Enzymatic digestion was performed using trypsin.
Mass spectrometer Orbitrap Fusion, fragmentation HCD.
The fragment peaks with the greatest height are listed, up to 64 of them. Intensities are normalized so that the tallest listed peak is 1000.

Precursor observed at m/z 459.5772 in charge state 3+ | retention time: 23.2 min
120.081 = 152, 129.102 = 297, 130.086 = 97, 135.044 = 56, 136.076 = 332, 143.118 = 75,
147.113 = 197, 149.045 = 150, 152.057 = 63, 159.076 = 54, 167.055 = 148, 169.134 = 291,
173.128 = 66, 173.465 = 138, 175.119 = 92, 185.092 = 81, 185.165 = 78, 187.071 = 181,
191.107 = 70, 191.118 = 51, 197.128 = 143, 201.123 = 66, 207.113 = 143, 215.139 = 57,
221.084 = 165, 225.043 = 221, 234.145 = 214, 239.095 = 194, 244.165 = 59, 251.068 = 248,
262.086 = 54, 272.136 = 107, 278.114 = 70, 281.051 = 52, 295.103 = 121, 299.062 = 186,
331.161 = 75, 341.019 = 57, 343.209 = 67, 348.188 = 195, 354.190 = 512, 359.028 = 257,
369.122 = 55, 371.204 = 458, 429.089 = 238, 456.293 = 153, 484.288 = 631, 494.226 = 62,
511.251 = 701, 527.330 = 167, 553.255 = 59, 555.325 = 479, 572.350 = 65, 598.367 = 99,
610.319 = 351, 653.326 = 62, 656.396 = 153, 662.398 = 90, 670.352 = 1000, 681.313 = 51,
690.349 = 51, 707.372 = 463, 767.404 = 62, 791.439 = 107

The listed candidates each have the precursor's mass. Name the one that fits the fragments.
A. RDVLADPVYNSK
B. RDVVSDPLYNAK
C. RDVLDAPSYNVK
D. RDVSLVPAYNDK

Option A. Compare the matched b and y ions: 13 for A, 3 for B, 9 for C and 3 for D.

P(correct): 99%
Assigned peaks: 670.352 -> b6 | 511.251 -> y4 | 484.288 -> b4 | 354.190 -> y6(2+) | 555.325 -> b5 | 707.372 -> y6 | 371.204 -> b3 | 610.319 -> y5 | 136.076 -> Imm-Y | 129.102 -> y1-18 | 169.134 -> internal PV-28 | 234.145 -> y2 | 147.113 -> y1 | 348.188 -> y3 | 187.071 -> internal AD | 527.330 -> a5 | 456.293 -> a4 | 197.128 -> internal PV | 272.136 -> b2 | 130.086 -> y1-17 | 331.161 -> y3-17 | 278.114 -> internal YN | 343.209 -> a3 | 653.326 -> b6-17 | 494.226 -> y4-17 | 767.404 -> b7 | 159.076 -> internal AD-28 | 690.349 -> y6-17